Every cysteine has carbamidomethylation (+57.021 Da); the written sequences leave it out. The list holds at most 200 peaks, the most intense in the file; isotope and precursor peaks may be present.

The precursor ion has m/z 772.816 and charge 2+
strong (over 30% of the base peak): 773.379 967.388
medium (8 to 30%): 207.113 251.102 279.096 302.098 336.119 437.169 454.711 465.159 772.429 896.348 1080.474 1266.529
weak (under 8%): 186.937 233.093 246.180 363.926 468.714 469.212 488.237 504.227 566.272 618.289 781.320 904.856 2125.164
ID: YDGEIADEDMCVK
Confidence: 99%
Modifications: only the fixed ones; Bond coverage: 7 of 12; Protein: Propionyl-CoA carboxylase alpha chain, mitochondrial (pcca-1, Q19842); Residues: 181-193; Precursor neutral mass: 1543.617 Da; Stretches of unproven order: Y1-D2, E8-C11, V12-K13
Peak annotations: 246.180 (y2), 781.320 (y6), 896.348 (y7), 967.388 (y8), 1080.474 (y9), 1266.529 (y11), 279.096 (b2), 336.119 (b3), 465.159 (b4), 251.102 (a2), 437.169 (a4), 302.098 (internal DGE)

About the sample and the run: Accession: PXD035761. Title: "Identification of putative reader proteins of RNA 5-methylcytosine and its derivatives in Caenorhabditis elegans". The sample material stems from Caenorhabditis elegans. The sample: material: whole worm lysate, RNA bait pulldown; time: gravid adult; medium: NGM plates with E. coli HB101. The digest was prepared with trypsin. Run on Q Exactive. Where isotope peaks gave a fragment's charge, it was converted to its singly charged m/z.